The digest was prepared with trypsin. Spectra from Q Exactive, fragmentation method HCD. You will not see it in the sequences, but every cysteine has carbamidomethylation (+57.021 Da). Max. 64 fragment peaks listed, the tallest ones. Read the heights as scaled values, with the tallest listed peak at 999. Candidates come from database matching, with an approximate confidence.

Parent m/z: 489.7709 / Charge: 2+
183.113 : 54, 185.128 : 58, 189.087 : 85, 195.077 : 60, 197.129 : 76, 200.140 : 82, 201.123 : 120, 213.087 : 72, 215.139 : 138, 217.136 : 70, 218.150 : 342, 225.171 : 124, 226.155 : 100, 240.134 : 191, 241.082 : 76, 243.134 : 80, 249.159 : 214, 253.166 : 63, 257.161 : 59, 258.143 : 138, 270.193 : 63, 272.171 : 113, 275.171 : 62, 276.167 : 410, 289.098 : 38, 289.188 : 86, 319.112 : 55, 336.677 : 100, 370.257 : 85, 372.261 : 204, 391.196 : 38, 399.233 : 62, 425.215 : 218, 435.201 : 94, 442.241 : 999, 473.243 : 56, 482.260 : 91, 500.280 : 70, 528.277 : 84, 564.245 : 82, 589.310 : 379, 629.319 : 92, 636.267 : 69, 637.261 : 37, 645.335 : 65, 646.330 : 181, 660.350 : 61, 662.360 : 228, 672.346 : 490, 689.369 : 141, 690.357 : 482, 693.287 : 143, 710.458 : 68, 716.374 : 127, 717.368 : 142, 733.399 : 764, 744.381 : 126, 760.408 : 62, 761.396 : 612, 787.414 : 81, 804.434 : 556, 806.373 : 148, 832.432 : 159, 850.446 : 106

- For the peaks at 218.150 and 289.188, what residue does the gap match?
  The spacing comes out at 71.038. That corresponds to alanine (A), residue mass 71.037.

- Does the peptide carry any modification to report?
  No modifications to list.

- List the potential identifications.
  RLGDFTAAK - firm

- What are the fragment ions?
  200.140 y2-H2O
201.123 y2-NH3
218.150 y2
253.166 b2-NH3
270.193 b2
289.188 y3
336.677 b6-H2O++
391.196 internal FTAA
425.215 b4-NH3
442.241 b4
589.310 b5
662.360 a6
672.346 b6-H2O
690.357 b6
733.399 a7
761.396 b7
804.434 a8
832.432 b8
Probably co-isolated: YLEEKLEECQK (3+, m/z 490.24): y2 275.171, y3 435.201, y4 564.245, y5 693.287, y6 806.373